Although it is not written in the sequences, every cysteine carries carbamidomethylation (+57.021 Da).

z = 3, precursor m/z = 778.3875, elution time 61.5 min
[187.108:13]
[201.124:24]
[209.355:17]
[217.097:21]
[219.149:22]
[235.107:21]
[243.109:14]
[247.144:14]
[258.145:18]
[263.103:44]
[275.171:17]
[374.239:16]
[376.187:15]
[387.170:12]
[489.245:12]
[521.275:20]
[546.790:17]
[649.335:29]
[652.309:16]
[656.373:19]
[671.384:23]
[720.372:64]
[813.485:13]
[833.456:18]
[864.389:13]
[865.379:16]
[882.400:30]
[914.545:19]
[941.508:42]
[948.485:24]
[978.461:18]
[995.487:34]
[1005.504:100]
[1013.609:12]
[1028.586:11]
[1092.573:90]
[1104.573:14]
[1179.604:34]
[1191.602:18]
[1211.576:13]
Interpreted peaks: int. SV at 187.108 | int. FS-H2O at 217.097 | a2 at 219.149 | int. FS at 235.107 | int. NQ at 243.109 | b2 at 247.144 | y2-NH3 at 258.145 | y2 at 275.171 | y3 at 374.239 | b4 at 489.245 | y4 at 521.275 | y5 at 649.335 | b5 at 652.309 | y6-CH4SO at 656.373 | y6 at 720.372 | y7 at 833.456 | b7-H2O at 864.389 | b7-NH3 at 865.379 | b7 at 882.400 | y9-CH4SO at 941.508 | y8 at 948.485 | b8-NH3 at 978.461 | b8 at 995.487 | y9 at 1005.504 | y10 at 1104.573 | y11 at 1191.602 | b10-H2O at 1211.576
Candidates:
#1 VFNQYTELFSVGDLAQM(+15.99)VQK, 99%
Elemental formula: C105H161N25O33S | Theoretical neutral mass: 2332.1409 Da | Error: -0.1 ppm | Matched intensity: 67% | Backbone bonds with an ion: 15 of 19 | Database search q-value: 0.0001 | Protein: Sulfolipid biosynthesis protein SqdB (sqdB, P73128) | Residues: 289-308 | Species: Synechocystis sp. | Measured neutral mass: 2332.141 Da

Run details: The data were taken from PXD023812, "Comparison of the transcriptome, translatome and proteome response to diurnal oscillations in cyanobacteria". The analysed material came from Synechocystis sp. PCC 6803 substr. GT-I. Sample conditions: strain: PCC 6803 substrain GT-I; material: cells; medium: BG-11; setting: turbidostat photobioreactor, artificial day-night light regime, 7% CO2. Protease: trypsin. Precursors were fragmented using HCD; instrument: Q Exactive HF.